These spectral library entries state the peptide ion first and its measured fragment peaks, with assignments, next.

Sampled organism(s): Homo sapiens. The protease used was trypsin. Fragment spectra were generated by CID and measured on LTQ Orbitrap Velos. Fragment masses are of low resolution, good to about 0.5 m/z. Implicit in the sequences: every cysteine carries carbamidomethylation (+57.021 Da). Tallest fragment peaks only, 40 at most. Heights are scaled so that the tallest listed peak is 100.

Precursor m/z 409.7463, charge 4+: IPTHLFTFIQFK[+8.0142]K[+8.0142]
	193.0:3 <b2-H2O>
	199.0:2
	239.1:12
	261.2:1
	263.2:1
	275.2:4
	336.3:1
	339.4:2
	350.2:2
	363.4:2
	364.3:2
	365.3:2
	366.2:1
	373.3:2
	374.3:4
	375.2:1
	381.5:6
	382.2:2
	438.4:2
	449.3:1
	464.4:3 <y7++>
	476.1:7 <y11+++>
	479.5:2 <b8++>
	487.7:3
	499.4:2
	502.3:9 <y12-H2O+++>
	503.0:2
	508.4:100 <y12+++>
	509.4:4
	537.8:3 <y8++>
	549.3:1
	566.3:2 <y4>
	594.6:3 <y9++>
	663.0:6 <y10++>
	679.3:1
	696.2:2
	697.0:1
	713.5:2
	718.5:2
	844.6:1
Probability correct: 99%

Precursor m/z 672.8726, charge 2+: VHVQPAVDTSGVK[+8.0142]
	237.1:37 <b2>
	336.2:30 <b3>
	464.2:15 <b4>
	499.0:13
	514.8:18
	571.8:12
	581.4:15
	593.4:14
	599.3:19
	600.2:15
	614.5:19
	615.3:11 <b6-NH3>
	620.3:18
	623.2:23
	624.0:34
	628.4:20
	631.8:18
	632.4:19 <b6>
	633.4:15
	636.3:12
	637.9:81
	639.4:17
	640.5:13
	641.6:11
	644.3:11
	692.3:29
	763.4:43
	764.4:15
	779.4:33
	830.5:24
	859.3:15
	874.1:20
	881.5:100 <y9>
	882.5:40 <y9 13C>
	894.0:11
	992.4:28 <y10-NH3>
	1009.4:19 <y10>
	1010.4:16
	1108.5:66 <y11>
	1109.5:39 <y11 13C>
Probability correct: 99%